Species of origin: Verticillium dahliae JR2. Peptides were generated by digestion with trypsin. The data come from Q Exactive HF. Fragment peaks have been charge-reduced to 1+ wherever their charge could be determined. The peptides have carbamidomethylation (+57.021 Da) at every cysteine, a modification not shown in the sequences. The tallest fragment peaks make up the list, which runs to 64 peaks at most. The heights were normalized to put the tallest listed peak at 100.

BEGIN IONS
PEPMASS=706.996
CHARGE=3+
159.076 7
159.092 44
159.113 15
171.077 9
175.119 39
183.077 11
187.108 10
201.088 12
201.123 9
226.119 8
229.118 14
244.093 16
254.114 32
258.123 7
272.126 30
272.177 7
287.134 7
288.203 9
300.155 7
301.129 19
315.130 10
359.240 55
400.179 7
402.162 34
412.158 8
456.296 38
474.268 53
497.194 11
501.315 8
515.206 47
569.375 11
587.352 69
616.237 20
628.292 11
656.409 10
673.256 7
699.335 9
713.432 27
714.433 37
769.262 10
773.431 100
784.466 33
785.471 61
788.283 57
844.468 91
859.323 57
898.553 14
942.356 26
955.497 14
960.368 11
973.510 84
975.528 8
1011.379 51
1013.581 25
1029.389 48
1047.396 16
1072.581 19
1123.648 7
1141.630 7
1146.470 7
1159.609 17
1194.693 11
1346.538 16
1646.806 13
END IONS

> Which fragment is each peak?
  159.092 imm(W)
  159.113 internal SV-CO
  175.119 y1
  183.077 internal EA-H2O
  187.108 internal SV
  201.088 internal EA
  201.123 internal VE-CO
  229.118 internal VE
  244.093 internal GEG
  258.123 internal AW
  288.203 y2
  300.155 internal VEA
  301.129 b2
  359.240 y3
  412.158 b3-H2O
  474.268 y4
  587.352 y5
  616.237 b5
  673.256 b6
  773.431 y6
  788.283 b7
  844.468 y7
  859.323 b8
  942.356 b9-H2O
  955.497 y8-H2O
  960.368 b9
  973.510 y8
  1029.389 b10-H2O
  1047.396 b10
  1072.581 y9
  1146.470 b11
  1159.609 y10
  1346.538 b13

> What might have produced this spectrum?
{"HYEGEGDATSVEAWIDAIR": "firm"}

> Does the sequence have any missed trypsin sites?
No site was missed.

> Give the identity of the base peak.
Identity of m/z 773.431: y6 - the last 6 residues (WIDAIR), charge 1+.

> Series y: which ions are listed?
y1, y2, y3, y4, y5, y6, y7, y8, y9 and y10.

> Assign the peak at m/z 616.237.
Peak at m/z 616.237, assigned b5: the first 5 residues (HYEGE), charge 1+.